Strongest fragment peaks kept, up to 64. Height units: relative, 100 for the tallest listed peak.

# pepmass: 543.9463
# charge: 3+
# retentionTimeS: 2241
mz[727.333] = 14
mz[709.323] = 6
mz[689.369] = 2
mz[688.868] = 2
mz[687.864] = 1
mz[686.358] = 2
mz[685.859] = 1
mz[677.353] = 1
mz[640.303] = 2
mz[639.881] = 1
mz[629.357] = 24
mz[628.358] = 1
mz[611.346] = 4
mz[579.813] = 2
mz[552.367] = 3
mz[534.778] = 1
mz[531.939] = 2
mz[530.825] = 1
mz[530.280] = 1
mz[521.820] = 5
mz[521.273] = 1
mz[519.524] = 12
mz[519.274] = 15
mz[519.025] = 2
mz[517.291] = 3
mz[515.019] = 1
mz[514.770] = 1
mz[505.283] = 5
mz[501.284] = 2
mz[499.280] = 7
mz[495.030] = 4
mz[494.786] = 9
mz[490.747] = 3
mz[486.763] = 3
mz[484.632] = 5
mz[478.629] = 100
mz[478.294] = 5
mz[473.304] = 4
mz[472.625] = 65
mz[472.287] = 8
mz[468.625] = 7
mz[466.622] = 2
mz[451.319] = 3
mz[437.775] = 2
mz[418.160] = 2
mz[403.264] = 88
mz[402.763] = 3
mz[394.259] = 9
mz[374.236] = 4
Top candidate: [TMTpro]-S[Phospho]VSS[Phospho]PRTK[TMTpro] - 0.98
PTMs: a TMTpro tag on the N-terminus, phosphorylation on S1, phosphorylation on S4 and a TMTpro tag on K8
Monoisotopic mass: 1628.8185 Da
Error: -0.9 ppm
Backbone bonds with an ion: 6 of 7
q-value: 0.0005
Source protein: Serine/arginine repetitive matrix protein 2 (Srrm2, Q8BTI8)
Location: 1703-1710
Protein's organism: Mus musculus
Neutral mass: 1628.817 Da
Interpreted peaks: y4-H2O^2+ at 394.259, y4^2+ at 403.264, y5-H3PO4^2+ at 437.775, y1 at 451.319, b2-H3PO4 at 473.304, y5^2+ at 486.763, b6-H3PO4^2+ at 490.747, y6-H2O^2+ at 521.273, y6^2+ at 530.280, y7-H3PO4^2+ at 530.825, y2 at 552.367, y7^2+ at 579.813, b3-H2O at 640.303, b4-H3PO4 at 727.333

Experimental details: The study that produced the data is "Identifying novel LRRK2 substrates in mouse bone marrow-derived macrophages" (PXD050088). The sample derives from Mus musculus. Enzymatic digestion was performed using trypsin. MS2 spectra: CID, acquired on Orbitrap Eclipse.